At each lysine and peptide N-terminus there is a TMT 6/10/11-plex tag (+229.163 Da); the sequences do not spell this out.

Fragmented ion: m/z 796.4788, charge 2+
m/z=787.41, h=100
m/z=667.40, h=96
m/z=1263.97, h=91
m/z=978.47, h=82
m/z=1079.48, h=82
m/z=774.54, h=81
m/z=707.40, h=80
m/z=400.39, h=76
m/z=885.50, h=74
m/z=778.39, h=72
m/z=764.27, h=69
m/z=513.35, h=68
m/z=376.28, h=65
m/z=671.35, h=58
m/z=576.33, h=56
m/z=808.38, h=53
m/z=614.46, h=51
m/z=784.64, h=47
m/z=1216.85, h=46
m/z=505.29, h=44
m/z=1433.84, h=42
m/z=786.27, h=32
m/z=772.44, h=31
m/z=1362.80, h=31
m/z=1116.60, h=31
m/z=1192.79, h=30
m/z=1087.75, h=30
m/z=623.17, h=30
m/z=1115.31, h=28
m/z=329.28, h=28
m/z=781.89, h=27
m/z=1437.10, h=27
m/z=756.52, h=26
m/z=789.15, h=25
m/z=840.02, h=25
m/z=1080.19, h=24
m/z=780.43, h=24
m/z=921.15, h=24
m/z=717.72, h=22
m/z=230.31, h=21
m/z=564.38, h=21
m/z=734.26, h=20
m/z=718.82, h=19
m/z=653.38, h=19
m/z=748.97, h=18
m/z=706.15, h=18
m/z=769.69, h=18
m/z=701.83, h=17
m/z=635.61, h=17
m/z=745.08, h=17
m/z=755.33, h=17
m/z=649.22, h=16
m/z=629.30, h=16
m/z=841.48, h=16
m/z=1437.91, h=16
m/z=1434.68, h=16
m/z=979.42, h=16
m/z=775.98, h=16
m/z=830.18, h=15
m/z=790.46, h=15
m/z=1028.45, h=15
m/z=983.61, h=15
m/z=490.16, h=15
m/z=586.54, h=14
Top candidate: VALTGLTMAEK, confident, 99%
Mods: only the fixed ones
Elemental formula: C65[13C]8H128N14[15N]2O20S
Calculated monoisotopic mass: 1590.9421 Da
Error: +0.6 ppm
Observed mass: 1590.943 Da
Stretches of unproven order: none
Fragment assignments:
* 787.41 = precursor-H2O(2+)
* 1263.97 = y10
* 978.47 = y7
* 1079.48 = y8
* 707.40 = y4
* 400.39 = b2
* 885.50 = b7
* 513.35 = b3
* 376.28 = y1
* 671.35 = b5
* 576.33 = y3
* 808.38 = y5
* 614.46 = b4
* 784.64 = b6
* 1216.85 = b10
* 505.29 = y2
* 1192.79 = y9
* 1087.75 = b9
* 329.28 = b1
* 756.52 = a6
* 653.38 = b5-H2O
* 979.42 = y7 iso1
* 790.46 = y5-H2O
* 490.16 = y7(2+)
* 586.54 = a4

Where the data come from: The protease used was trypsin. Spectra from Orbitrap Fusion Lumos, fragmentation method CID. Fragment m/z values are accurate only to about 0.5.